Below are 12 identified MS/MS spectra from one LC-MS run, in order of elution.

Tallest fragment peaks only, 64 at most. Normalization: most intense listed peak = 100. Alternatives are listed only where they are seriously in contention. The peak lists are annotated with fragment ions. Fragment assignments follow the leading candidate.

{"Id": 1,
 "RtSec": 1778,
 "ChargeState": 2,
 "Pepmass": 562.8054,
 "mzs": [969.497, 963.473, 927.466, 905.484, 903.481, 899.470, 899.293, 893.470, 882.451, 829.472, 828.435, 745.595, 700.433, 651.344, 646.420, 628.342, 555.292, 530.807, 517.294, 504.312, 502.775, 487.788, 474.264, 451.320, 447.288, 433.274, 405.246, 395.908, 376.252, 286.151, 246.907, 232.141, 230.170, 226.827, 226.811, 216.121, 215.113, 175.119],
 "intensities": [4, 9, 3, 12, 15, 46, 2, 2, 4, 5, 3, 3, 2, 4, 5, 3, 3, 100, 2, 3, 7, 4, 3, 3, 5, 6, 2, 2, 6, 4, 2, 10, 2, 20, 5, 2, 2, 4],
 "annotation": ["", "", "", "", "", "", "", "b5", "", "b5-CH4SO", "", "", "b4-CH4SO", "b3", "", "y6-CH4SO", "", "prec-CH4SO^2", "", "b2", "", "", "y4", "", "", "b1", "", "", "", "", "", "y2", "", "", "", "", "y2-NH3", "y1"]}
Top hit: (tmtpro)-QAM(ox)IEGR
Estimated confidence: fairly high
Protein match: Transcription elongation factor GreA (greA, Q6ML22)
Residues the ladder does not order: I4-E5

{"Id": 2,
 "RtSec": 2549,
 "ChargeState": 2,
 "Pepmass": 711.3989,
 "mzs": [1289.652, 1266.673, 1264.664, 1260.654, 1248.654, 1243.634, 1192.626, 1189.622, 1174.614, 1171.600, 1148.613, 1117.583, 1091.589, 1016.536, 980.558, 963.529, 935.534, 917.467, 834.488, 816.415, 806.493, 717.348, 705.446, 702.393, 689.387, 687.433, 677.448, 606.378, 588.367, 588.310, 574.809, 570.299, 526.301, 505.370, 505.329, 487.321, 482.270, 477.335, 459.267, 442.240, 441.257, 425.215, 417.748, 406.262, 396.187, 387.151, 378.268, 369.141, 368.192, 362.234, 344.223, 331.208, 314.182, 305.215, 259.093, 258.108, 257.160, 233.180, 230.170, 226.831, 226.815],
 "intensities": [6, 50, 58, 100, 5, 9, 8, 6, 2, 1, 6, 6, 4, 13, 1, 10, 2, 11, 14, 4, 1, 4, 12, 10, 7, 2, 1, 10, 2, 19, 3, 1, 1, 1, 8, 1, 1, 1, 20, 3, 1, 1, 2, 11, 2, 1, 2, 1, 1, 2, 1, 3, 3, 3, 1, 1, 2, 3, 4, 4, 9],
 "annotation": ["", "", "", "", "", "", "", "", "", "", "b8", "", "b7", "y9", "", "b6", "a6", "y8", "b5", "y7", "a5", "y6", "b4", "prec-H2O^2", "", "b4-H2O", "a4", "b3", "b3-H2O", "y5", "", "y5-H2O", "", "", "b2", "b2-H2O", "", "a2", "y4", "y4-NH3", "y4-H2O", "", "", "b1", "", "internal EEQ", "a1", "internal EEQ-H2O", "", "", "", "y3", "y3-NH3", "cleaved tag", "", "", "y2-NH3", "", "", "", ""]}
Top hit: (tmtpro)-TVTVEEQGVR
Estimated confidence: high
Protein match: Flagellar assembly protein T C-terminal domain-containing protein (Bd2076, Q6MLD6)
Residues the ladder does not order: V9-R10

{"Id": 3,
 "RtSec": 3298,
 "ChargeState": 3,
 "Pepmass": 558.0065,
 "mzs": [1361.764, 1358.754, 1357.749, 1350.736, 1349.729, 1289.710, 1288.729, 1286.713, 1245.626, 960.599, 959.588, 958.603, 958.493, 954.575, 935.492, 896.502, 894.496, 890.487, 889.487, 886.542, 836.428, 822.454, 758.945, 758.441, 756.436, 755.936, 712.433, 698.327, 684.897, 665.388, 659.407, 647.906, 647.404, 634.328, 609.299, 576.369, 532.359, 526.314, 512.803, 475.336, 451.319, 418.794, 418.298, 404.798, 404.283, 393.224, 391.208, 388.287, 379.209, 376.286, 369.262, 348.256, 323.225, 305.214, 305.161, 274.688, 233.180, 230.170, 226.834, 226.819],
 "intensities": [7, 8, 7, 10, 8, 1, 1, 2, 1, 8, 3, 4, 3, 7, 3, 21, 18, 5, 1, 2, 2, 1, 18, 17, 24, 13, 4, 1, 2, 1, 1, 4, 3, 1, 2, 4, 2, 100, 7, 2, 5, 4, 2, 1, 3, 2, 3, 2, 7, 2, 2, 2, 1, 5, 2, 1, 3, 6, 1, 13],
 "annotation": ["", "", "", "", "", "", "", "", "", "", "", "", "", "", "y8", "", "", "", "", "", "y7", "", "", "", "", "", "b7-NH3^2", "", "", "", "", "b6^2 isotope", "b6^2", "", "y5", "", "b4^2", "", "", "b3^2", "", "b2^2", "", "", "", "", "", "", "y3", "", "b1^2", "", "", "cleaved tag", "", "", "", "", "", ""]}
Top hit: (tmtpro)-K(tmtpro)VLNTEFGR
Estimated confidence: fairly high
Protein match: Glutathione-regulated K+ efflux antiporter (Bd0658, Q6MQ29)
Residues the ladder does not order: T5-E6, F7-R9

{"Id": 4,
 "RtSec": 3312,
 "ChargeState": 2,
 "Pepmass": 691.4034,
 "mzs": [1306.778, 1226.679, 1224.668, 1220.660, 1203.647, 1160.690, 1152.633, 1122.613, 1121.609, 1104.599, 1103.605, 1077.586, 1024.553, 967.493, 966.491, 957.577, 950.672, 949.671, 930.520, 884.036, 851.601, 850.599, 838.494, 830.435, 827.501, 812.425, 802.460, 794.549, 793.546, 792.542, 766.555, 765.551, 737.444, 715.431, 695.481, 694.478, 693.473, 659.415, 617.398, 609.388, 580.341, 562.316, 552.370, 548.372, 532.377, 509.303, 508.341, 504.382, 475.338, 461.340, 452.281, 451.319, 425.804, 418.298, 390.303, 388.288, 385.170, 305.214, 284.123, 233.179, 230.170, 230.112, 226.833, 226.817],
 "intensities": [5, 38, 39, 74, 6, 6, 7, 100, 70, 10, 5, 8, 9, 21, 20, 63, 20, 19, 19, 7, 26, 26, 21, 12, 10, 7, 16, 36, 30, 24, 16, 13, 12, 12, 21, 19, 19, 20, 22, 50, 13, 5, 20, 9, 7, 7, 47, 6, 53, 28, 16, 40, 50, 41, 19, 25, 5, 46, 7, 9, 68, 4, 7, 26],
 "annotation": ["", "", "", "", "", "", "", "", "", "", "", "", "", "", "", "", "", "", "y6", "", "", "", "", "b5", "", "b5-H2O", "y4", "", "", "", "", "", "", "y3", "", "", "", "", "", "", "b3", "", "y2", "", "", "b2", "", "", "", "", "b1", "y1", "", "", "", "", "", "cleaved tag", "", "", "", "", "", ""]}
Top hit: (tmtpro)-FGASYTK(tmtpro)
Estimated confidence: fairly high
Protein match: Uncharacterized protein (Bd1662, Q6MMG9)
Residues the ladder does not order: none
Probable co-eluting peptide: (tmtpro)-LK(tmtpro)VPGETQTGK(tmtpro) (3+, m/z 690.76): y2 508.341, y3 609.388, y4 737.444, y5 838.494, b2 850.599, b3 949.671, y7 1024.553, y8 1121.609

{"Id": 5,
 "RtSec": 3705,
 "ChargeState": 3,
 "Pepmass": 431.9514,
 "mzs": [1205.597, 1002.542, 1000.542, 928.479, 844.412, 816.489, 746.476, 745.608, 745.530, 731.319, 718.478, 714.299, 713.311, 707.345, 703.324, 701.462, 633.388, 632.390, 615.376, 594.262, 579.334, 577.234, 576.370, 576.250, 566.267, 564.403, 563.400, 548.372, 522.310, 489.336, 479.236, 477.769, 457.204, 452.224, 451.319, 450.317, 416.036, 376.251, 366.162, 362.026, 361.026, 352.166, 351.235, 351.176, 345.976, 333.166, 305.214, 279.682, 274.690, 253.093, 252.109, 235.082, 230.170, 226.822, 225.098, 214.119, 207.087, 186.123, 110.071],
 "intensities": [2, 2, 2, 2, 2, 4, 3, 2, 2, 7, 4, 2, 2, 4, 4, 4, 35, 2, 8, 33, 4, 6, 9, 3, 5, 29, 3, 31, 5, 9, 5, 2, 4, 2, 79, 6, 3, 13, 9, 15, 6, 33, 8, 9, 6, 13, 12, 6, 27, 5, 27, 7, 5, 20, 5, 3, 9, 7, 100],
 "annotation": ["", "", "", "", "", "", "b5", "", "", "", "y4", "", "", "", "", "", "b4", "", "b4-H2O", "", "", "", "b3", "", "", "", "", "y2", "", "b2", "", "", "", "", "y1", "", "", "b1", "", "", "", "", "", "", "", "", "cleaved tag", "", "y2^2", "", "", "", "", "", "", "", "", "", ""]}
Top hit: (tmtpro)-ALSGLPK(tmtpro)
Estimated confidence: high
Protein match: Holliday junction branch migration complex subunit RuvA (ruvA, Q6MKB7)
Residues the ladder does not order: none

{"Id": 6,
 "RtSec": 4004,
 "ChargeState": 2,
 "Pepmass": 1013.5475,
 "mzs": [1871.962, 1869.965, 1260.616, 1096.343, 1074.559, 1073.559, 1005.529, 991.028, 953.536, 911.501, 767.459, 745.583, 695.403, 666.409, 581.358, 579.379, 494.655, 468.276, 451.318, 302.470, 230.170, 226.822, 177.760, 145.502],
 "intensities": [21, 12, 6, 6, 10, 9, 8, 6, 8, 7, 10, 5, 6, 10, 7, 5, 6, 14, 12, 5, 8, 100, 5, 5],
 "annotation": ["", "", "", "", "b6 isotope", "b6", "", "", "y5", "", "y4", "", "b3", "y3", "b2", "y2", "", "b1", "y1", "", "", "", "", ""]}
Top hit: (tmtpro)-YINSQYWTSQK(tmtpro)
Estimated confidence: high
Protein match: L,D-TPase catalytic domain-containing protein (Bd3176, Q6MII1)
Residues the ladder does not order: S4-Y6

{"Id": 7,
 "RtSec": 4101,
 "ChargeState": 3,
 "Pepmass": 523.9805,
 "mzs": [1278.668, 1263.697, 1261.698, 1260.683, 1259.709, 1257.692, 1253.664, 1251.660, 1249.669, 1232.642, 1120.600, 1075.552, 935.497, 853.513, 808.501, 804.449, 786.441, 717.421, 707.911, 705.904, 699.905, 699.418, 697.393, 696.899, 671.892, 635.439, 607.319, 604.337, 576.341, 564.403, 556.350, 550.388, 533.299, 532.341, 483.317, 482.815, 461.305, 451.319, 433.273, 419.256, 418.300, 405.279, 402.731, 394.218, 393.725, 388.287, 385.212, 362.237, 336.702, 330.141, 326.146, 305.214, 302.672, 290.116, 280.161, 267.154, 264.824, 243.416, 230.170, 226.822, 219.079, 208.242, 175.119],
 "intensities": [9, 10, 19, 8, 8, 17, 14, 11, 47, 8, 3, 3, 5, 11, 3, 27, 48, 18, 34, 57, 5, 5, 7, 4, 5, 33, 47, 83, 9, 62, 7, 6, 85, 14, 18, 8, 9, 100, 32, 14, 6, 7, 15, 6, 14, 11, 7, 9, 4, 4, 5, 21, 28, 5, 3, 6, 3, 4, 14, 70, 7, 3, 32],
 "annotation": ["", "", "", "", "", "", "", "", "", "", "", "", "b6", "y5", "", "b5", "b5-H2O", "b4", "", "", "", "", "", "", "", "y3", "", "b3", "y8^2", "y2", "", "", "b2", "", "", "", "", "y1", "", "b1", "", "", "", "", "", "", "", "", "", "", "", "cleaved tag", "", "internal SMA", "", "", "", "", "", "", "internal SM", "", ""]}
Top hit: (tmtpro)-NNALSMALK(tmtpro)
Estimated confidence: high
Protein match: DUF4142 domain-containing protein (Bd0172, Q6MRB8)
Residues the ladder does not order: none

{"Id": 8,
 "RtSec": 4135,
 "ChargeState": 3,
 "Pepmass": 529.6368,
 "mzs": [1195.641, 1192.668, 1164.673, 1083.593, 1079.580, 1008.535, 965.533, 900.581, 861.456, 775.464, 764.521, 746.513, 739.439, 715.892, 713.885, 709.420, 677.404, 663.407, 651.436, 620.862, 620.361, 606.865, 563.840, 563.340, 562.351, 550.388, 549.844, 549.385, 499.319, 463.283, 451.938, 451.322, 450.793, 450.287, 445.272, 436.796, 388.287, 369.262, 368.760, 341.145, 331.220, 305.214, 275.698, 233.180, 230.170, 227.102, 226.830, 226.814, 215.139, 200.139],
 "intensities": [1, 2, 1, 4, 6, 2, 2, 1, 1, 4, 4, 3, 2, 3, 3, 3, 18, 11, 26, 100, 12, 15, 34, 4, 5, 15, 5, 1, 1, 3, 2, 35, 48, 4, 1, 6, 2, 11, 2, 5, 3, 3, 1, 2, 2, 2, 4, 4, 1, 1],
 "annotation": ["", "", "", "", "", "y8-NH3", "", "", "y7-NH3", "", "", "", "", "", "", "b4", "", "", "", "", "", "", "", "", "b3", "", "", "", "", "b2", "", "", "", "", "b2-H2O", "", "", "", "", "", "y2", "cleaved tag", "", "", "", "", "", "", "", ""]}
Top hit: (tmtpro)-ASVFYGIVDRR
Estimated confidence: fairly high
Protein match: SigmaB regulation protein RsbU (B9G79_15580, A0A1Z3NBN1)
Residues the ladder does not order: A1-S2, Y5-D9

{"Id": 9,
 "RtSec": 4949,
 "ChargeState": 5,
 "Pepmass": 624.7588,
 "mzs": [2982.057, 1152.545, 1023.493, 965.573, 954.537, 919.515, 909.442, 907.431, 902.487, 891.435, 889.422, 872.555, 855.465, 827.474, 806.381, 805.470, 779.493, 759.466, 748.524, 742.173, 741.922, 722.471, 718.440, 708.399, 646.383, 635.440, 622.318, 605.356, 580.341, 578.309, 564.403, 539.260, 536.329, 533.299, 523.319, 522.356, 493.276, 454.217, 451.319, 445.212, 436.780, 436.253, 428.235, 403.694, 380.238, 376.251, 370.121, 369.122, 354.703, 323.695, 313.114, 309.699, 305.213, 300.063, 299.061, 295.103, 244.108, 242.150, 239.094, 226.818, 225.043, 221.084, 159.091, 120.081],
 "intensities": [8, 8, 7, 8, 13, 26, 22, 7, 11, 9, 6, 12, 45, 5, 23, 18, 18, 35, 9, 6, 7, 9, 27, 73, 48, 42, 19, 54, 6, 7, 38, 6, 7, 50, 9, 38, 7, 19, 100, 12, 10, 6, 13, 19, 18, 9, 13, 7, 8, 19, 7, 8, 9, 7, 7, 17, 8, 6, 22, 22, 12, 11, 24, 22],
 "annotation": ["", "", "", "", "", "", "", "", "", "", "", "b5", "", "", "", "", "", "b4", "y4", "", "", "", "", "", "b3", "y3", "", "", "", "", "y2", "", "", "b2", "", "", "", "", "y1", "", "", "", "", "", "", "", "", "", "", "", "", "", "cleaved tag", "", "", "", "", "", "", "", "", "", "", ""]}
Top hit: (tmtpro)-NNILLQAGTSTLAQANQSNQLALK(tmtpro)
Estimated confidence: fairly high
Residues the ladder does not order: N1-N2, Q6-Q20

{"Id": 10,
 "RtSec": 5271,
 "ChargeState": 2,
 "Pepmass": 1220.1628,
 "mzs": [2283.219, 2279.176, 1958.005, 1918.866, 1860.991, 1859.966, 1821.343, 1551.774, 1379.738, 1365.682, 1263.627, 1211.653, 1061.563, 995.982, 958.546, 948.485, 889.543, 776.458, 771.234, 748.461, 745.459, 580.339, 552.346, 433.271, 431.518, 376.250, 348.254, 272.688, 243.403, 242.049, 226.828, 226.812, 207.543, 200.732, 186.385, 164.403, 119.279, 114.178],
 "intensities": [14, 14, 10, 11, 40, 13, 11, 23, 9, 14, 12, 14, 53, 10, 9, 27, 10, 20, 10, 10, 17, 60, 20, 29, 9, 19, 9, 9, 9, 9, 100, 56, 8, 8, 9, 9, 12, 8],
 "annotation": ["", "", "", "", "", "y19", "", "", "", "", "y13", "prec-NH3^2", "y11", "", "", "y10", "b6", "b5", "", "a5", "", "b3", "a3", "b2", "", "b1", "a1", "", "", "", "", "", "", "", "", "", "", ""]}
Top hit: (tmtpro)-AGFPVLSVTSDLPGSTGVAGFR
Estimated confidence: fairly high
Protein match: Transketolase-like pyrimidine-binding domain-containing protein (Bd3475, Q6MHR5)
Residues the ladder does not order: P4-V5, S7-T9, S10-D11, P13-R22

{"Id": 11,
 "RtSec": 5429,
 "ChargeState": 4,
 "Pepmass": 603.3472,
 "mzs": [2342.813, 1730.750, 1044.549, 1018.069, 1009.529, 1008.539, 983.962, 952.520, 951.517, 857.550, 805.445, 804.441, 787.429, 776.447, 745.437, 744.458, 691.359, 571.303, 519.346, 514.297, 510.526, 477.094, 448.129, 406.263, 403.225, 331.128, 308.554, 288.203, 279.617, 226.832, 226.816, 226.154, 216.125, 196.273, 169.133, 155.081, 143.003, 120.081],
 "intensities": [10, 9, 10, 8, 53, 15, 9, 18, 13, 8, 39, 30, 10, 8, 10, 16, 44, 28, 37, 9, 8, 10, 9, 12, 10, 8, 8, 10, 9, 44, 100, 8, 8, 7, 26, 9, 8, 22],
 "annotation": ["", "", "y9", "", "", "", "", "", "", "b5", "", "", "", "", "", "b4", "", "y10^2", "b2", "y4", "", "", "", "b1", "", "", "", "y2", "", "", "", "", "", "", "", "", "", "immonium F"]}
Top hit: (tmtpro)-TIPQLLEGLPPAFNTPEIR
Estimated confidence: fairly high
Protein match: Pmm protein (pmm, Q6MRQ8)
Residues the ladder does not order: P3-Q4, L6-L9, P11-T15, P16-E17, I18-R19

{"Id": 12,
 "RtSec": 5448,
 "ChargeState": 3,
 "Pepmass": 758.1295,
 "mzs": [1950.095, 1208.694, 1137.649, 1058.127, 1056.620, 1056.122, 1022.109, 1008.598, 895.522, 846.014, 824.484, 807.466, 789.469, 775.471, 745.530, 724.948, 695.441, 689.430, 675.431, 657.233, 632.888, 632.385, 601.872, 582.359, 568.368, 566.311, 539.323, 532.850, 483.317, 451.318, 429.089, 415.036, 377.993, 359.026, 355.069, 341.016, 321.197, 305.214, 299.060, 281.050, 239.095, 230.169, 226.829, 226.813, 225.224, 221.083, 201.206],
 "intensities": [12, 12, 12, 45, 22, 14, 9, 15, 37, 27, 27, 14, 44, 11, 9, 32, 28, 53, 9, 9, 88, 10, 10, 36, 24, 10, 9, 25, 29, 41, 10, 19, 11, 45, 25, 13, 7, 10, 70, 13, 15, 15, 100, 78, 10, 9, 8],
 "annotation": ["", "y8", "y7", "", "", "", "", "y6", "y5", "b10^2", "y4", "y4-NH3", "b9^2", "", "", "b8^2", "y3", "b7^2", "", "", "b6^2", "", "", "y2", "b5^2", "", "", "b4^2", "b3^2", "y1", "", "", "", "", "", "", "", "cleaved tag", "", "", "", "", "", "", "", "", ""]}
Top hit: (tmtpro)-DK(tmtpro)IVAELAELMK(tmtpro)
Estimated confidence: high
Protein match: DNA gyrase subunit A (gyrA, Q6MRR7)
Residues the ladder does not order: D1-I3

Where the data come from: The sample derives from Bdellovibrio bacteriovorus HD100. Sample conditions: strain: HD100 and K-12 MG1655; material: cell pellet; genotype: wild type; medium: Ca/HEPES buffer. Peptides were produced with trypsin as the protease. Spectrometer: Orbitrap Fusion Lumos.